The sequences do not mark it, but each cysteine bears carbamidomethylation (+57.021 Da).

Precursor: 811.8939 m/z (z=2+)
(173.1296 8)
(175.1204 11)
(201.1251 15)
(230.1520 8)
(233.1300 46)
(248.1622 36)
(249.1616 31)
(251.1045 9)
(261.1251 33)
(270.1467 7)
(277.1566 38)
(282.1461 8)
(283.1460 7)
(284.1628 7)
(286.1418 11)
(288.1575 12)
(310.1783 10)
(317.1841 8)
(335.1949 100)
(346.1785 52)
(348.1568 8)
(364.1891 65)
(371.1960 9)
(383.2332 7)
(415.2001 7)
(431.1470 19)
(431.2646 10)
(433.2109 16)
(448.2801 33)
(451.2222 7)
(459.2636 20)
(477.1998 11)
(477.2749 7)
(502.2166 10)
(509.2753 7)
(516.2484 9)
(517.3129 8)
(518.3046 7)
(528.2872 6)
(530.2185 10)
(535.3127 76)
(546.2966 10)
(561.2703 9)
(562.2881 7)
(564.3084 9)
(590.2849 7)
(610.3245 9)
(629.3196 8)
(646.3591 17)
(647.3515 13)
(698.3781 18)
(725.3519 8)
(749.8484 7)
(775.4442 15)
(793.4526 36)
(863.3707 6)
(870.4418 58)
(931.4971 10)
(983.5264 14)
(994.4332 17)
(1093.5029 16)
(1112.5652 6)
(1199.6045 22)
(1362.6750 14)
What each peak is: 233.1300 a2 | 261.1251 b2 | 310.1783 y2 | 509.2753 y4 | 610.3245 y5 | 870.4418 y7 | 983.5264 y8 | 1112.5652 y9 | 1199.6045 y10 | 1362.6750 y11
Possible sequences:
- YPYSELPYTAQYK | 0.99
Error: +4.2 ppm; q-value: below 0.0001; Measured neutral mass: 1621.773 Da

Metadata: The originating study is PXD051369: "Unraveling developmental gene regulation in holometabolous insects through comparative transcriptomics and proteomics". The sample was sourced from Bombyx mori. Conditions of this sample: material: whole animal; time: egg, freshly laid (white); stage: egg. The proteins had been digested by trypsin. Recorded with HCD fragmentation (instrument: Orbitrap Exploris 480).